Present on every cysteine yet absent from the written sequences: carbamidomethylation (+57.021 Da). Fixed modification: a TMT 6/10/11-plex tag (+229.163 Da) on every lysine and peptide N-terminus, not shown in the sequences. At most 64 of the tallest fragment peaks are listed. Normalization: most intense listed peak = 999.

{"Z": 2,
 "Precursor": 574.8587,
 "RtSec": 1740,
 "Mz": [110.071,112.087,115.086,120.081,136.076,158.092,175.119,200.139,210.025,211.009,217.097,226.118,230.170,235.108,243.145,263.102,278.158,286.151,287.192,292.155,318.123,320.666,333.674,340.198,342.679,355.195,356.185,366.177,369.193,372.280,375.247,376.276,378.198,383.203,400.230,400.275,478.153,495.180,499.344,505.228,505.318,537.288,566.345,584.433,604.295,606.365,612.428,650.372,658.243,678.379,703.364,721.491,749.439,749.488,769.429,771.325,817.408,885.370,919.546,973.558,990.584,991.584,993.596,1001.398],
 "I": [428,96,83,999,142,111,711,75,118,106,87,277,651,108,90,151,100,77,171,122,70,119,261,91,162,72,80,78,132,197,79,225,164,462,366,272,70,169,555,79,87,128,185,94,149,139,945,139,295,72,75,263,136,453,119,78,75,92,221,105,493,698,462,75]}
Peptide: GIVLHPQR (99%)
Formula: C49[13C]4H90N15[15N]O12 | Intensity explained: 47% | Bonds covered: 6 of 7 | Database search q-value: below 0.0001 | Order taken from the database: P6-Q7
Interpreted peaks: 110.071 -> imm(H), 112.087 -> imm(R-NH3), 158.092 -> y1-NH3, 175.119 -> y1, 230.170 -> cleaved tag, 286.151 -> y2-NH3, 287.192 -> b1, 372.280 -> a2, 375.247 -> b5 2+, 383.203 -> y3-NH3, 400.230 -> y3, 400.275 -> b2, 499.344 -> b3, 537.288 -> y4, 566.345 -> precursor-NH3 2+, 584.433 -> a4, 612.428 -> b4, 650.372 -> y5, 721.491 -> a5, 749.439 -> y6, 749.488 -> b5

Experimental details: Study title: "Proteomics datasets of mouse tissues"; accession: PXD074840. The analysed material came from Mus musculus. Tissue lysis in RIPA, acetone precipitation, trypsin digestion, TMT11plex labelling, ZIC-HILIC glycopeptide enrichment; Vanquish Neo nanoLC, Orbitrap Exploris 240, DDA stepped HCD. Digest: trypsin. Spectra were recorded on Orbitrap Exploris 240 using HCD fragmentation.